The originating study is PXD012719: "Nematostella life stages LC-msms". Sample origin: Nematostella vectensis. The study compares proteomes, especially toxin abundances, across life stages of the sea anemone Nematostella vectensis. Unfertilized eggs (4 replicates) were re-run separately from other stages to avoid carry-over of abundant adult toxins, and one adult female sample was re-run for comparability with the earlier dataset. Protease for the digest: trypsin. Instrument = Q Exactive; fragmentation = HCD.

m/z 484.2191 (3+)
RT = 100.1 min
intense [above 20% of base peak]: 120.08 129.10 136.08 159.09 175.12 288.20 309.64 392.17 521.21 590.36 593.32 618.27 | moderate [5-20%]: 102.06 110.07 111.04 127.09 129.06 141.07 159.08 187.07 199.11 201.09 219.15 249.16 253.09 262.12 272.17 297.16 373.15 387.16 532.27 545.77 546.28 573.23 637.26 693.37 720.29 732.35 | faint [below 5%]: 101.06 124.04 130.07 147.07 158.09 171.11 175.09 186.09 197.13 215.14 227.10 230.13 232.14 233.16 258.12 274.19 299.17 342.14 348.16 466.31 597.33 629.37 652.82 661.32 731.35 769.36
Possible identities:
#1 GEWAEFLPEC(cam)GR	0.99
Theoretical neutral mass: 1449.6347 Da
Error: +0.5 ppm
Share of listed intensity explained: 54%
Backbone bonds with an ion: 9 of 11
Organism: Nematostella vectensis
Order taken from the database: G1-E2, A4-E5
What each peak is: y1 at 175.12, y2 at 232.14, y3 at 392.17, y4 at 521.21, y5 at 618.27, y5++ at 309.64, y6 at 731.35, b2 at 187.07, b3 at 373.15, b5 at 573.23, b6 at 720.29, y1-NH3 at 158.09, a2 at 159.08, internal-PE-CO at 199.11, internal-AE at 201.09, internal-PE at 227.10, internal-WA-CO at 230.13, internal-WA at 258.12, internal-AEF at 348.16, internal-EWA at 387.16, Imm-E at 102.06, Imm-F at 120.08, Imm-W at 159.09